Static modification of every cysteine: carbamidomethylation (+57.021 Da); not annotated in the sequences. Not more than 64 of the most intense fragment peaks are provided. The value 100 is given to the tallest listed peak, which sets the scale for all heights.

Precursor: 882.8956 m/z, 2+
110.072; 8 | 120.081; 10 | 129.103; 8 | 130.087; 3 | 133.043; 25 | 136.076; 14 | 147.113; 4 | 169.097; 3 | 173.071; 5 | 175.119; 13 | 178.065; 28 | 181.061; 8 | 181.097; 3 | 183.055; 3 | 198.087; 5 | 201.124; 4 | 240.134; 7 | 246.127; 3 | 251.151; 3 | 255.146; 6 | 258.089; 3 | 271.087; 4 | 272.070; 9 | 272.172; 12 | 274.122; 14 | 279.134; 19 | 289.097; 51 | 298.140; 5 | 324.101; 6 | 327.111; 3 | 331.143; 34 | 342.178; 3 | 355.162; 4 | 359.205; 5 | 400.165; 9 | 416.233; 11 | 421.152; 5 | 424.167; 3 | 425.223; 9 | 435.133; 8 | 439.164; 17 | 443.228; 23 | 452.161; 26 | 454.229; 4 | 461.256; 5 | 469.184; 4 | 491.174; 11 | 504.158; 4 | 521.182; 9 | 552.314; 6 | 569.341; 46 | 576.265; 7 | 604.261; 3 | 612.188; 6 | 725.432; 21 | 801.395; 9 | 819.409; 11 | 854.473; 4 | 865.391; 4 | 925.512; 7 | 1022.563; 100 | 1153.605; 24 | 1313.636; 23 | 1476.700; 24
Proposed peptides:
1. CQYCMPAEGVPLSPR, probability 99%
Mods: only the fixed ones | Molecular formula: C74H117N21O23S3 | Error: -1.5 ppm | Explained intensity: 60% | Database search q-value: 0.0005 | Source protein: GTP 3',8-cyclase (LOC126912954, A0A9R0EEP3) | Species: Spodoptera frugiperda
Fragment matches:
- 175.119: y1
- 272.172: y2
- 359.205: y3
- 569.341: y5
- 725.432: y7
- 854.473: y8
- 925.512: y9
- 1022.563: y10
- 1153.605: y11
- 1313.636: y12
- 1476.700: y13
- 289.097: b2
- 452.161: b3
- 612.188: b4
- 255.146: y2-NH3
- 342.178: y3-NH3
- 552.314: y5-NH3
- 271.087: b2-H2O
- 272.070: b2-NH3
- 435.133: b3-NH3
- 133.043: a1
- 424.167: a3
- 169.097: PA internal
- 201.124: LS internal
- 298.140: PAE internal
- 324.101: YC internal
- 355.162: PAEG internal
- 454.229: PAEGV internal
- 136.076: imm. Y

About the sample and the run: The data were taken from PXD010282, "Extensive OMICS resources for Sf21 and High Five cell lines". Species listed for the study: Spodoptera frugiperda and Trichoplusia ni. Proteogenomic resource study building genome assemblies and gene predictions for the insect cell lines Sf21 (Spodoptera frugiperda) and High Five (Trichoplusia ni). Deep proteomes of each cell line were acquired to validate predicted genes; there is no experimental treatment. Sample conditions: strain: Sf21; material: cells; extract: tryptic peptides, high pH reversed-phase prefractionated; method: MaxQuant Andromeda peak list, HCD FTMS. Cleaved with trypsin. These are deconvoluted peaks, so an ion of higher charge, the precursor included, can appear at its 1+ m/z.